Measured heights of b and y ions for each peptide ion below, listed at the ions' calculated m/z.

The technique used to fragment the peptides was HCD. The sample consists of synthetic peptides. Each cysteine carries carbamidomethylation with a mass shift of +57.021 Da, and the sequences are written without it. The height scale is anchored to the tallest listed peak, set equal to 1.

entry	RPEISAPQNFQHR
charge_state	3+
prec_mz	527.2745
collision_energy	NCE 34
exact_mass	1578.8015
1. [175.12,0.170] y1
2. [254.16,0.030] b2
3. [292.16,0.020] b5++
4. [294.16,0.040] y4++
5. [312.18,0.110] y2
6. [327.68,0.020] b6++
7. [351.18,0.020] y5++
8. [376.21,0.010] b7++
9. [383.20,0.070] b3
10. [415.21,0.020] y6++
11. [440.24,0.160] y3
12. [463.73,0.270] y7++
13. [496.29,0.080] b4
14. [499.25,0.010] y8++
15. [583.32,0.240] b5
16. [587.30,0.210] y4
17. [654.36,1.000] b6
18. [701.35,0.450] y5
19. [703.35,0.030] b12++
20. [829.41,0.170] y6
21. [879.47,0.070] b8
22. [926.46,0.130] y7
23. [993.51,0.040] b9
24. [1268.64,0.010] b11
$$$$

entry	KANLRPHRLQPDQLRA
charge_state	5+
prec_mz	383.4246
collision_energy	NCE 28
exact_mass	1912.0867
1. [180.12,0.020] y3++
2. [246.16,0.490] y2
3. [292.19,0.010] b5++
4. [325.20,0.030] b8+++
5. [350.19,0.020] y6++
6. [359.24,0.490] y3
7. [362.89,0.030] b9+++
8. [405.58,1.000] b10+++
9. [437.93,0.070] b11+++
10. [444.25,0.040] y11+++
11. [470.76,0.020] y8++
12. [476.27,0.500] b12+++
13. [487.30,0.220] y4
14. [518.96,0.060] b13+++
15. [602.33,0.020] y5
16. [607.87,0.010] b10++
17. [713.90,0.040] b12++
$$$$

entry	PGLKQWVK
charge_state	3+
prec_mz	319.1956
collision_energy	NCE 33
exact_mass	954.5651
1. [147.11,1.000] y1
2. [155.08,0.910] b2
3. [198.63,0.020] b4++
4. [246.18,0.420] y2
5. [262.66,0.020] b5++
6. [268.17,0.280] b3
7. [344.71,0.070] y5++
8. [396.26,0.090] b4
9. [401.25,0.020] y6++
10. [429.76,0.040] y7++
11. [432.26,0.290] y3
12. [524.32,0.060] b5
13. [560.32,0.150] y4
14. [688.41,0.260] y5
$$$$

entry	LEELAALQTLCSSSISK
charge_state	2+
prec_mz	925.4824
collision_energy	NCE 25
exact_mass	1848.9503
1. [147.11,0.030] y1
2. [234.14,0.210] y2
3. [243.13,0.220] b2
4. [347.23,0.030] y3
5. [372.18,0.370] b3
6. [434.26,0.110] y4
7. [485.26,0.220] b4
8. [521.29,0.070] y5
9. [556.30,0.270] b5
10. [608.33,0.180] y6
11. [627.33,0.590] b6
12. [739.90,0.030] y14++
13. [740.42,0.420] b7
14. [768.36,0.440] y7
15. [804.42,0.110] y15++
16. [868.48,0.150] b8
17. [868.94,0.020] y16++
18. [881.44,0.320] y8
19. [969.53,0.130] b9
20. [982.49,0.660] y9
21. [1082.61,0.080] b10
22. [1110.55,1.000] y10
23. [1223.63,0.830] y11
24. [1242.64,0.020] b11
25. [1294.67,0.780] y12
26. [1365.70,0.490] y13
27. [1478.79,0.080] y14
28. [1607.83,0.050] y15
$$$$

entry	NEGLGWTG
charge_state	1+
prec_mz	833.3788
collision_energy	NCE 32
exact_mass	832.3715
1. [177.09,0.100] y2
2. [244.09,0.940] b2
3. [301.11,1.000] b3
4. [363.17,0.080] y3
5. [414.20,0.170] b4
6. [471.22,0.150] b5
7. [657.30,0.150] b6
8. [758.35,0.080] b7
$$$$

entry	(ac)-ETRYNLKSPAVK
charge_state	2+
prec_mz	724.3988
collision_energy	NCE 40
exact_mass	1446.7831
1. [147.11,1.000] y1
2. [246.18,0.870] y2
3. [273.11,0.100] b2
4. [317.22,0.280] y3
5. [414.27,0.610] y4
6. [429.21,0.540] b3
7. [501.30,0.180] y5
8. [517.77,0.420] b8++
9. [566.29,0.090] b9++
10. [592.27,0.150] b4
11. [601.81,0.030] b10++
12. [638.87,0.030] y11++
13. [706.32,0.830] b5
14. [819.40,0.580] b6
15. [947.49,0.750] b7
16. [1034.53,0.140] b8
17. [1131.58,0.030] b9
18. [1202.62,0.050] b10
$$$$

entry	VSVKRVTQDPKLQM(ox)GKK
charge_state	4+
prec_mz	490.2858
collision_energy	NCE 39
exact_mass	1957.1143
1. [147.11,0.388] y1
2. [187.11,0.294] b2
3. [240.14,0.012] y4++
4. [275.21,0.071] y2
5. [285.69,0.012] b5++
6. [332.23,0.129] y3
7. [360.71,0.024] y6++
8. [385.75,0.012] b7++
9. [424.75,0.165] y7++
10. [449.78,0.059] b8++
11. [473.28,1.000] y8++
12. [479.26,0.106] y4
13. [507.29,0.506] b9++
14. [591.35,0.035] y15+++
15. [607.32,0.129] y5
16. [619.86,0.024] b11++
17. [620.36,0.106] y16+++
18. [669.44,0.012] b6
19. [720.41,0.447] y6
20. [836.98,0.024] y14++
21. [848.50,0.118] y7
22. [945.55,0.035] y8
23. [1013.57,0.106] b9
$$$$

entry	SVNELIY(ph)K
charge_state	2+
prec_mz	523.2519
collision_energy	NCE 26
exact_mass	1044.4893
1. [147.11,0.030] y1
2. [187.11,0.390] b2
3. [301.15,0.090] b3
4. [390.14,0.290] y2
5. [430.19,0.270] b4
6. [479.74,0.020] y7++
7. [503.23,0.400] y3
8. [543.28,0.040] b5
9. [616.31,0.420] y4
10. [745.35,0.170] y5
11. [859.40,1.000] y6
$$$$

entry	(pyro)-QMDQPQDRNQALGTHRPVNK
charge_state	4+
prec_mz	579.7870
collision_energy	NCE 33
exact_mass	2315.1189
1. [147.11,0.040] y1
2. [243.08,0.100] b2
3. [261.16,0.030] y2
4. [358.11,0.180] b3
5. [375.72,0.030] y6++
6. [426.25,0.020] y7++
7. [454.76,0.060] y8++
8. [457.28,0.030] y4
9. [486.17,0.030] b4
10. [497.61,0.020] y13+++
11. [511.30,0.050] y9++
12. [535.96,0.070] y14+++
13. [546.82,0.050] y10++
14. [578.64,0.070] y15+++
15. [610.99,1.000] y16+++
16. [613.38,0.030] y5
17. [653.68,0.010] y17+++
18. [692.02,0.030] y18+++
19. [745.92,0.010] y13++
20. [750.44,0.030] y6
21. [803.43,0.030] y14++
22. [851.48,0.020] y7
23. [867.46,0.030] y15++
24. [908.51,0.100] y8
25. [915.99,0.020] y16++
26. [1021.59,0.020] y9
$$$$

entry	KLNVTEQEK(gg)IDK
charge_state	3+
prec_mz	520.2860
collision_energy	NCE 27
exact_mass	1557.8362
1. [147.11,0.470] y1
2. [262.14,0.620] y2
3. [278.68,0.160] b5++
4. [356.23,0.210] b3
5. [375.22,0.550] y3
6. [407.23,0.080] b7++
7. [437.74,0.200] y6++
8. [455.30,0.750] b4
9. [502.26,0.090] y7++
10. [552.78,0.250] y8++
11. [556.35,0.390] b5
12. [592.82,0.170] b9++
13. [617.36,0.860] y4
14. [659.34,0.230] y10++
15. [685.39,0.660] b6
16. [706.87,0.240] b11++
17. [715.88,0.110] y11++
18. [746.40,1.000] y5
19. [813.45,0.330] b7
20. [874.46,0.570] y6
21. [942.49,0.200] b8
22. [1003.51,0.260] y7
23. [1104.55,0.120] y8
$$$$

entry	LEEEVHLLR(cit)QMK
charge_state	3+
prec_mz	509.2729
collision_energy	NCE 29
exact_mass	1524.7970
1. [147.11,0.150] y1
2. [243.13,0.480] b2
3. [278.15,0.080] y2
4. [406.21,0.240] y3
5. [425.72,0.020] b7++
6. [463.77,0.250] y7++
7. [513.30,0.200] y8++
8. [563.30,0.070] y4
9. [577.82,0.120] y9++
10. [642.34,1.000] y10++
11. [706.86,0.910] y11++
12. [737.35,0.090] b6
13. [789.47,0.240] y6
14. [850.43,0.040] b7
15. [926.52,0.200] y7
16. [1025.59,0.030] y8
$$$$

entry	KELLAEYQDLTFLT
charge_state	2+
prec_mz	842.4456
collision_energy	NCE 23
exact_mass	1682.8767
1. [120.07,0.034] y1
2. [233.15,0.707] y2
3. [258.14,0.052] b2
4. [371.23,0.121] b3
5. [380.22,0.224] y3
6. [481.27,0.138] y4
7. [484.31,0.310] b4
8. [545.77,0.103] b9++
9. [555.35,0.310] b5
10. [602.32,0.155] b10++
11. [652.84,0.793] b11++
12. [684.39,0.379] b6
13. [709.38,0.086] y6
14. [726.37,1.000] b12++
15. [782.92,0.845] b13++
16. [837.44,0.086] y7
17. [847.46,0.190] b7
18. [975.51,0.138] b8
19. [1000.50,0.086] y8
20. [1090.54,0.103] b9
21. [1203.63,0.310] b10
22. [1304.67,0.483] b11
23. [1451.74,0.310] b12
$$$$